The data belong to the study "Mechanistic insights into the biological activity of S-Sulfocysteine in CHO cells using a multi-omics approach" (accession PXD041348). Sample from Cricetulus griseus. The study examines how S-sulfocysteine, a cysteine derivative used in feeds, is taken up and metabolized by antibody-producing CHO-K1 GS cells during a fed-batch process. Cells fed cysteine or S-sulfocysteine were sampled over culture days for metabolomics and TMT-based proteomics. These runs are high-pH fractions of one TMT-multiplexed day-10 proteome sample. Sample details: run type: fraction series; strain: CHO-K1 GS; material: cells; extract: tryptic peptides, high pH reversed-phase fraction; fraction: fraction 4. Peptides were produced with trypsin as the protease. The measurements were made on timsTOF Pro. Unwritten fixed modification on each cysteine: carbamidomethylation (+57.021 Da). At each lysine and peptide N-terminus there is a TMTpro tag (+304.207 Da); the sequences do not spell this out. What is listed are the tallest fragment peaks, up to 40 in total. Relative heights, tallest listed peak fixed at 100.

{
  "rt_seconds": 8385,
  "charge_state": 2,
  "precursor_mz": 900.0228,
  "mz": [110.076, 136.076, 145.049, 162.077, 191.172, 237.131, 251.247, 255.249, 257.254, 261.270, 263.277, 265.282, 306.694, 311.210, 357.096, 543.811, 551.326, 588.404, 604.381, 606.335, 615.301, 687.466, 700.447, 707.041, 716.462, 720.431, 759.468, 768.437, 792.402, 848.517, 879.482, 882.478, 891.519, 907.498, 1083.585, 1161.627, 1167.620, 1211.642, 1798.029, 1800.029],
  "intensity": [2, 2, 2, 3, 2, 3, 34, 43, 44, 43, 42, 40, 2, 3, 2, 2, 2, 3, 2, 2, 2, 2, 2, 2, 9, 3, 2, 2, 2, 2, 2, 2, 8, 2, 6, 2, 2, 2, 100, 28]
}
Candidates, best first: {"GILQPFADAMK": 0.40}
Fragment ions: [(588.404, "b3"), (716.462, "b4"), (891.519, "precursor-NH3²⁺"), (1083.585, "y7"), (1211.642, "y8")]